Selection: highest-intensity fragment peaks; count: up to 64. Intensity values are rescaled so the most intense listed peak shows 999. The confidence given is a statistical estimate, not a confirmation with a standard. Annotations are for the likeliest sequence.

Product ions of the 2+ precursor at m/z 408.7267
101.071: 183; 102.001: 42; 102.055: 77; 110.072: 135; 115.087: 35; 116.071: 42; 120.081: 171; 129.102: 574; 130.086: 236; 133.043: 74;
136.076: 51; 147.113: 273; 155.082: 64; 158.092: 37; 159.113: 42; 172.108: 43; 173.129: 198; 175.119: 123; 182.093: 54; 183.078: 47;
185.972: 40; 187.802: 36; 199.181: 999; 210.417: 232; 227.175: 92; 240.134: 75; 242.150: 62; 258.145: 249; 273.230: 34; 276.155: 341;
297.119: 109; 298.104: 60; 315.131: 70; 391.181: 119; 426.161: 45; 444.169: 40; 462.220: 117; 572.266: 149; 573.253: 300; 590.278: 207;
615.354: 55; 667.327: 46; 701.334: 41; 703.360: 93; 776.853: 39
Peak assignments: [(147.11, "y1 +K"), (276.16, "y2 +E"), (391.18, "y3 +D"), (462.22, "y4 +A"), (590.28, "y5 +Q"), (703.36, "y6 +I"), (227.18, "b2 +LI"), (129.10, "y1-H2O"), (130.09, "y1-NH3"), (258.15, "y2-H2O"), (572.27, "y5-H2O"), (573.25, "y5-NH3"), (199.18, "a2"), (242.15, "internal-IQ"), (315.13, "internal-QAD"), (444.17, "internal-QADE"), (101.07, "imm(Q)"), (102.06, "imm(E)")]
Best match: LIQADEK
ID confidence: 99%
Elemental formula: C35H61N9O13; Calculated monoisotopic mass: 815.4389 Da; Precursor error: -0.0 ppm; Matched intensity: 68%; Protein: Polyribonucleotide nucleotidyltransferase (pnp, Q0KCT4); Protein positions: 678-684; Protein's organism: Cupriavidus necator; Observed mass: 815.439 Da; Order taken from the database: none

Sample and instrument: The sample under study is from Cupriavidus necator H16. Recorded for this sample: strain: Re2058/pCB113 (derived from H16); material: promoter pull-down eluate from crude protein extract; medium: mineral salts medium with canola oil and urea; treatment: promoter DNA pull-down. Proteolysis: trypsin. Instrument | Q Exactive HF. Note that fragments of known charge are reported as if singly charged.